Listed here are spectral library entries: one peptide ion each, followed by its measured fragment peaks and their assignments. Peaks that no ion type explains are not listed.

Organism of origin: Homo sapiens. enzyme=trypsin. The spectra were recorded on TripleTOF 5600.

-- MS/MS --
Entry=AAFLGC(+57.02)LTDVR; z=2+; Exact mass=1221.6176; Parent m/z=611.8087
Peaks
[86.10, 41.0%] = imm L/I
[120.08, 53.8%] = imm F
[175.12, 36.7%] = y1
[274.19, 23.4%] = y2
[290.15, 40.9%] = b3
[473.23, 23.4%] = y4-17
[763.38, 50.0%] = y6
[820.40, 100.0%] = y7
[933.47, 40.9%] = y8
[1080.54, 31.0%] = y9
Assignment confidence: almost certain, 99%